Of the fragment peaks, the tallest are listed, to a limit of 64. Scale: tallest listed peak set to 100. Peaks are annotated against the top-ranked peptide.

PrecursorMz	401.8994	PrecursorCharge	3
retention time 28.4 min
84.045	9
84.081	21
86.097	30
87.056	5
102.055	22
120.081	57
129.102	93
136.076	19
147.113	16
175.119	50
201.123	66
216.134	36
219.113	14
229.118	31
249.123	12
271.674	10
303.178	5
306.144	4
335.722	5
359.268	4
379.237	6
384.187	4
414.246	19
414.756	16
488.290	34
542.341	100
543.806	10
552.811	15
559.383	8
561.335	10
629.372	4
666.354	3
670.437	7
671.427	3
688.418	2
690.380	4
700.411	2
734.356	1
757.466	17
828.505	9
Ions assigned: y5 542.341, y1-H2O 129.102, a2 201.123, F immonium 120.081, int SK 216.134, y9++ 488.290, b2 229.118, E immonium 102.055, K-NH3 immonium 84.081, y7 757.466, y8++ 414.756, y1 147.113, y10++ 552.811, int FA 219.113, y10-H2O++ 543.806, y5++ 271.674, E-H2O immonium 84.045, y8 828.505, y6 670.437, y7++ 379.237, y6++ 335.722, int FAS 306.144
Candidates:
1) VEFASKPAARK (0.99)
Modifications: none | Chemical formula: C54H90N16O15 | Explained intensity: 76% | Cleavages seen: 7 of 10 | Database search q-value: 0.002

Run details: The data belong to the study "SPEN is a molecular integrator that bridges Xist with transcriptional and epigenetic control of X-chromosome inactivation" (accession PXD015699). Taxonomy: Mus musculus. Sample conditions: material: nuclear extract; extract: GFP-trap immunoprecipitate. Enzyme used for proteolysis: trypsin. Tandem mass spectra were obtained on Q Exactive HF-X by means of HCD fragmentation.